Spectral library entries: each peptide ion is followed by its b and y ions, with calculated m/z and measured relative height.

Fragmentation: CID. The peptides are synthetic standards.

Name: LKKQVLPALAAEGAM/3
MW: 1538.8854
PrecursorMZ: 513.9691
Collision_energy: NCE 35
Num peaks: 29
150.058 4 y1+
221.095 1 y2+
242.186 1 b2+
278.117 3 y3+
299.208 1 b5++
355.750 2 b6++
370.281 1 b3+
404.276 1 b7++
407.159 33 y4+
439.795 4 b8++
478.197 3 y5+
496.337 14 b9++
498.340 3 b4+
531.855 5 b10++
549.234 1 y6+
567.374 3 b11++
597.408 1 b5+
631.895 21 b12++
660.406 27 b13++
662.318 2 y7+
695.924 100 b14++
710.492 1 b6+
733.355 6 y8+
807.545 1 b7+
830.408 3 y9+
878.582 3 b8+
943.492 1 y10+
991.666 1 b9+
1133.740 1 b11+

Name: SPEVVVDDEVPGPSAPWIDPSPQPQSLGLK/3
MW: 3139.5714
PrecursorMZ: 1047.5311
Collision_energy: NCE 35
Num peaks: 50
314.135 1 b3+
317.218 1 y3+
323.200 1 y6++
413.203 1 b4+
430.302 1 y4+
435.756 1 y8++
484.282 1 y9++
512.271 1 b5+
517.334 1 y5+
527.798 1 y10++
576.325 5 y11++
611.340 3 b6+
633.838 4 y12++
645.393 1 y6+
690.380 2 y13++
726.367 2 b7+
742.446 4 y7+
783.420 2 y14++
831.946 18 y15++
841.394 3 b8+
867.465 3 y16++
870.504 1 y8+
910.981 1 y17++
959.507 4 y18++
967.557 5 y9+
970.436 7 b9+
988.018 2 y19++
1036.544 100 y20++
1054.589 1 y10+
1069.505 43 b10+
1086.078 2 y21++
1150.600 1 y22++
1151.642 10 y11+
1166.558 3 b11+
1208.113 3 y23++
1223.579 3 b12+
1266.669 10 y12+
1315.161 2 y25++
1320.632 2 b13+
1379.753 2 y13+
1407.664 2 b14+
1478.701 8 b15+
1478.751 8 y28++
1565.832 1 y14+
1575.754 1 b16+
1662.885 1 y15+
1733.922 1 y16+
1761.833 1 b17+
1874.917 1 b18+
1989.944 1 b19+

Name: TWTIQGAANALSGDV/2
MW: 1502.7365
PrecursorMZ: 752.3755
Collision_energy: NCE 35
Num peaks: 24
233.113 5 y2+
288.134 11 b2+
290.135 5 y3+
377.167 57 y4+
389.182 10 b3+
490.251 36 y5+
502.266 20 b4+
561.288 38 y6+
630.325 70 b5+
675.331 94 y7+
687.346 29 b6+
758.383 19 b7+
817.405 13 y9+
829.420 74 b8+
874.427 66 y10+
943.463 33 b9+
1002.485 78 y11+
1014.500 47 b10+
1115.569 16 y12+
1127.584 100 b11+
1214.616 32 b12+
1216.617 5 y13+
1271.638 10 b13+
1386.665 6 b14+